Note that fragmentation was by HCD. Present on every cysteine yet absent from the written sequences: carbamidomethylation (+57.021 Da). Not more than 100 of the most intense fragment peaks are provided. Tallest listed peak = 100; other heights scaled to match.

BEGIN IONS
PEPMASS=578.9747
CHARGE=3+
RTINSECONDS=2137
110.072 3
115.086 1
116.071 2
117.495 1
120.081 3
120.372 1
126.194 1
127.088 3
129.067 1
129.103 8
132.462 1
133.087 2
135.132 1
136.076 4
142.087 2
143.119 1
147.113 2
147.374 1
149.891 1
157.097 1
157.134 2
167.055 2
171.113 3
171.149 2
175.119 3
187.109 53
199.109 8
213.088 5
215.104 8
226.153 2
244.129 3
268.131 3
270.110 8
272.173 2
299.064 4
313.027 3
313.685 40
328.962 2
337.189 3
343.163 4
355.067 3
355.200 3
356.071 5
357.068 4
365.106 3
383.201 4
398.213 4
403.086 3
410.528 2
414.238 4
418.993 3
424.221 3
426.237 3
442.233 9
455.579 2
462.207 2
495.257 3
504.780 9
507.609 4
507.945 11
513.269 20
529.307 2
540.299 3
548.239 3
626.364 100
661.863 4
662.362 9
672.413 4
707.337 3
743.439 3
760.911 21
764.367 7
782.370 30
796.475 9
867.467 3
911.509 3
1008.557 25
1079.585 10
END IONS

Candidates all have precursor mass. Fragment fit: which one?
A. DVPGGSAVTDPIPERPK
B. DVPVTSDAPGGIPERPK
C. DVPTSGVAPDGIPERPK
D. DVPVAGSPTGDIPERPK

C

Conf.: 99%
Ions assigned: y5 (626.364); a2 (187.109); y5 2+ (313.685); y9 (1008.557); y15 2+ (760.911); internal-PTSGVA (513.269); y10 (1079.585); internal-PTSGV (442.233); y7 (796.475); y9 2+ (504.780); b2 (215.104); y1-H2O (129.103); internal-PDG (270.110); internal-PT (199.109); internal-PD (213.088); y15 3+ (507.609); internal-PTSG (343.163); y13 2+ (661.863); internal-VA (171.113); y8 (911.509); y10 2+ (540.299); internal-SGV (244.129); y1 (147.113); y4 (529.307); internal-VA-CO (143.119); internal-GV (157.097)